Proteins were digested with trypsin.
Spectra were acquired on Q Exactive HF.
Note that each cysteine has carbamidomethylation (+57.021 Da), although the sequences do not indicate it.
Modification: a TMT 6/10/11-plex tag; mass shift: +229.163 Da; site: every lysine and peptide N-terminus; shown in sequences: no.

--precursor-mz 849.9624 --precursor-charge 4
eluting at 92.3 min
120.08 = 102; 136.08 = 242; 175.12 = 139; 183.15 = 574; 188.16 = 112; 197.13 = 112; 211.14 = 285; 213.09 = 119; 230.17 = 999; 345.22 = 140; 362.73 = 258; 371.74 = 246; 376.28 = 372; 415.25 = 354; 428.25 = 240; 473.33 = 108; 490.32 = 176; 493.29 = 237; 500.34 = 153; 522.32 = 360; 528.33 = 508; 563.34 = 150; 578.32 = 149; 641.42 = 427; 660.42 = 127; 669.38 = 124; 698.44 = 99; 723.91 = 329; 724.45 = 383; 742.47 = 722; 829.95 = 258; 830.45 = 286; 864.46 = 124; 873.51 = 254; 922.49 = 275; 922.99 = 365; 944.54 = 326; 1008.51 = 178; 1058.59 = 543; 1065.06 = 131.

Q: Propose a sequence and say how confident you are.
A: GQILTMANPIIGN(deam)GGAPDTTARDELGLNK [95%]

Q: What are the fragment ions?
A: internal PI-28 (183.15), internal PI (211.14), internal PD (213.09), cleaved tag (230.17), y1 (376.28), b2 (415.25), y2 (490.32), a3 (500.34), b3 (528.33), b4 (641.42), y4 (660.42), y11^2+ (723.91), b5-18 (724.45), b5 (742.47), y13^2+ (829.95), y13^2+ isotope (830.45), b6 (873.51), y16^2+ (922.49), y16^2+ isotope (922.99), b7 (944.54), y18^2+ (1008.51), b8 (1058.59), y19^2+ (1065.06)

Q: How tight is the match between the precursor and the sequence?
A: Calculation gives m/z 849.9604, hence an error of +2.4 ppm.